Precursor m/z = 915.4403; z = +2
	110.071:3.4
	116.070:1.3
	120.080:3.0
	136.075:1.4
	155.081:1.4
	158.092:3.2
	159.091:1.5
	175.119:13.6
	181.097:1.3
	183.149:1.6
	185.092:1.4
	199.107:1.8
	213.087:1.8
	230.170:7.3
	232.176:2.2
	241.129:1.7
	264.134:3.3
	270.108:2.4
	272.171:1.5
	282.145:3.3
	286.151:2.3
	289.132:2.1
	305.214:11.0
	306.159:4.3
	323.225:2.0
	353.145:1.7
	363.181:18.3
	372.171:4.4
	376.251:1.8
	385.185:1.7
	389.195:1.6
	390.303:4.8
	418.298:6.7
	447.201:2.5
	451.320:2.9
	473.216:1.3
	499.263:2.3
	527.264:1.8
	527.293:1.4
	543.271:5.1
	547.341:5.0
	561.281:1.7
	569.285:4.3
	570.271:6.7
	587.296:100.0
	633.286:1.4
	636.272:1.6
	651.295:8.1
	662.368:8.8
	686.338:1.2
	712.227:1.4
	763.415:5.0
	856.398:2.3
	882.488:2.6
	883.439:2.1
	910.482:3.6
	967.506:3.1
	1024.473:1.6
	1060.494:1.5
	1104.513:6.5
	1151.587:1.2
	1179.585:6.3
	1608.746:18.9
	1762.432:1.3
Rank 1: (tmtpro)-LEDTFGPDPTM(ox)MR (confident, 98%)
Modified residues: a TMTpro tag on the N-terminus and oxidation on M11; Theoretical neutral mass: 1828.8660 Da; Precursor error: +0.0 ppm; Cleavages seen: 9 of 12; Precursor neutral mass: 1828.866 Da; Residues whose order the peaks leave open: P7-D8, P9-M11
Assignments:
	110.071:3.4 = none
	116.070:1.3 = none
	120.080:3.0 = imm F
	136.075:1.4 = none
	155.081:1.4 = none
	158.092:3.2 = y1-NH3
	159.091:1.5 = none
	175.119:13.6 = y1
	181.097:1.3 = none
	183.149:1.6 = none
	185.092:1.4 = none
	199.107:1.8 = none
	213.087:1.8 = none
	230.170:7.3 = none
	232.176:2.2 = none
	241.129:1.7 = none
	264.134:3.3 = none
	270.108:2.4 = internal GPD
	272.171:1.5 = none
	282.145:3.3 = none
	286.151:2.3 = none
	289.132:2.1 = y2-NH3
	305.214:11.0 = intact tag
	306.159:4.3 = y2
	323.225:2.0 = none
	353.145:1.7 = none
	363.181:18.3 = none
	372.171:4.4 = none
	376.251:1.8 = none
	385.185:1.7 = none
	389.195:1.6 = y3-CH4SO
	390.303:4.8 = a1
	418.298:6.7 = b1
	447.201:2.5 = none
	451.320:2.9 = none
	473.216:1.3 = none
	499.263:2.3 = none
	527.264:1.8 = none
	527.293:1.4 = none
	543.271:5.1 = none
	547.341:5.0 = b2
	561.281:1.7 = none
	569.285:4.3 = none
	570.271:6.7 = none
	587.296:100.0 = y5-CH4SO
	633.286:1.4 = y5-H2O
	636.272:1.6 = none
	651.295:8.1 = y5
	662.368:8.8 = b3
	686.338:1.2 = none
	712.227:1.4 = none
	763.415:5.0 = b4
	856.398:2.3 = y8-CH4SO
	882.488:2.6 = a5
	883.439:2.1 = prec-CH4SO++
	910.482:3.6 = b5
	967.506:3.1 = b6
	1024.473:1.6 = none
	1060.494:1.5 = none
	1104.513:6.5 = y10-CH4SO
	1151.587:1.2 = a8
	1179.585:6.3 = b8
	1608.746:18.9 = none
	1762.432:1.3 = none

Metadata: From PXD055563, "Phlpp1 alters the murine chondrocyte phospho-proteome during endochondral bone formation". The sample under study is from Mus musculus. The sample: material: chondrocytes; extract: total protein (unenriched); fraction: 08. The peptides come from proteins digested with trypsin. Instrument = Orbitrap Fusion Lumos.